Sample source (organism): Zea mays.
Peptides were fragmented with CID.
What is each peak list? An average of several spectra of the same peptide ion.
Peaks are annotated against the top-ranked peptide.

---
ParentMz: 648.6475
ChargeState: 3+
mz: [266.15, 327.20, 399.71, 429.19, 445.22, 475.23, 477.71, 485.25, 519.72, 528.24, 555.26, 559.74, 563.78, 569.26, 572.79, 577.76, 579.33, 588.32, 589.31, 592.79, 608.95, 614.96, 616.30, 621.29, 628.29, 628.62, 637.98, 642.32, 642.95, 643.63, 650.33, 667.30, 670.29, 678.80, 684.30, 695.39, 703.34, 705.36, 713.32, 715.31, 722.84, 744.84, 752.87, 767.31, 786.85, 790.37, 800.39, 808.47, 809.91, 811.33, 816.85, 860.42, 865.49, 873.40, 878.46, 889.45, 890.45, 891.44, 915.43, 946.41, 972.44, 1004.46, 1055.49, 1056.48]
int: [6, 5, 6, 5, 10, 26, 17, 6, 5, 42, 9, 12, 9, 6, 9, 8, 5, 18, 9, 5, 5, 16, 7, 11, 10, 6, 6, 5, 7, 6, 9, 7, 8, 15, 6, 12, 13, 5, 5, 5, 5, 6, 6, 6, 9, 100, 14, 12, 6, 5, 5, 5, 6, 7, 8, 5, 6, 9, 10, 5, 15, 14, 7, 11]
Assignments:
475.23  y(4)
588.32  y(5)
703.34  y(6)
790.37  y(7)
889.45  y(8)
445.22  y(8)^2
1004.46  y(9)
559.74  y(10)^2
616.30  y(11)^2
744.84  y(13)^2
873.40  y(15)^2
614.96  y(16)^3
713.32  b(6)
1055.49  b(9)
528.24  b(9)^2
577.76  b(10)^2
621.29  b(11)^2
678.80  b(12)^2
800.39  y(14)-17^2
519.72  b(9)-17^2
569.26  b(10)-17^2
670.29  b(12)-17^2
642.95  prec-17^3
972.44  prec^2
890.45  y(8) M+1
ID: TPEKPC(cam)LNDVSDIGGWR
P(correct): 99%
Chemical formula: C83H130N24O28S; Calculated mass: 1942.9207 Da